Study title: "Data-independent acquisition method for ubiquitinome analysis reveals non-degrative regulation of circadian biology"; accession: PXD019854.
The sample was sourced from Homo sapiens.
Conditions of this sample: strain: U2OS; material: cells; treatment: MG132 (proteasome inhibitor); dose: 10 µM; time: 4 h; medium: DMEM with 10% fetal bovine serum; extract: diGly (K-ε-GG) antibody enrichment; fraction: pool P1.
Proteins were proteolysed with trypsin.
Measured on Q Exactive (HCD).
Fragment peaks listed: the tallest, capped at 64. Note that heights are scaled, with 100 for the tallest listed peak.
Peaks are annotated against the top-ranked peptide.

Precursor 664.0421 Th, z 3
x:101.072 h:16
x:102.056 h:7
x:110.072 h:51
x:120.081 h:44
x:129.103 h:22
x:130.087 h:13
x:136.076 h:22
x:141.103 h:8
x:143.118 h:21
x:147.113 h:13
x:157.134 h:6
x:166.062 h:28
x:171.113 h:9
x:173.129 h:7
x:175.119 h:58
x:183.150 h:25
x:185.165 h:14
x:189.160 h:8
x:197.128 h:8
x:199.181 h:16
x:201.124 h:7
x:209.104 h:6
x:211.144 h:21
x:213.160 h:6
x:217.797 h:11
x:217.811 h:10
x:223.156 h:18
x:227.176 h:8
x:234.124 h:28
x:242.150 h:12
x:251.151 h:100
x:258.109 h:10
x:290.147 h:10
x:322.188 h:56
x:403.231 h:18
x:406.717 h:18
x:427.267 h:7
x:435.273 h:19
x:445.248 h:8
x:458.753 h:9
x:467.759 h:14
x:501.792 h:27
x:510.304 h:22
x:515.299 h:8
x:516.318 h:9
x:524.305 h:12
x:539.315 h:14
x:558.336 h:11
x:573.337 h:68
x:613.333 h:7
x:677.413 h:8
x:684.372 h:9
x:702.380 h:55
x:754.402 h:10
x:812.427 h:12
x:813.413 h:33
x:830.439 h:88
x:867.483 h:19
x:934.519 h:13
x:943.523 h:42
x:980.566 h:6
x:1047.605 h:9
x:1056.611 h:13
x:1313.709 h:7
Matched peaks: 251.151 b2, 830.439 y7, 573.337 y5, 175.119 y1, 322.188 b3, 702.380 y6, 110.072 imm H, 943.523 y8, 813.413 y7-NH3, 143.118 int GL-CO, 435.273 b4, 403.231 y3, 406.717 y7-H2O²⁺, 223.156 a2, 101.072 imm Q, 199.181 int LI-CO, 467.759 b7²⁺, 1056.611 y9, 934.519 b7, 242.150 int QL, 524.305 b8²⁺, 812.427 y7-H2O, 258.109 int EQ, 290.147 y2, 458.753 b7-H2O²⁺, 171.113 int GL, 684.372 y6-H2O, 516.318 y4, 1047.605 b8, 515.299 b8-H2O²⁺, 227.176 int LI, 677.413 b5, 427.267 int AIK[GG], 613.333 int IK[GG]EQ, 102.056 imm E, 1313.709 y11, 209.104 int HA
Peptide: LHAIK[GG]EQLIQEGLLDR
Conf.: 99%
Mods: a diglycine remnant of ubiquitin on K5
Elemental formula: C87H148N26O27
Calculated monoisotopic mass: 1989.1007 Da
Precursor error: +1.9 ppm
Matched intensity: 68%
Backbone bonds with an ion: 13 of 15
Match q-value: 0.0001
Protein match: Protein deacetylase HDAC6 (HDAC6, Q9UBN7)
Protein's organism: Homo sapiens
Precursor neutral mass: 1989.104 Da
Residues whose order the peaks leave open: L1-H2, E6-Q7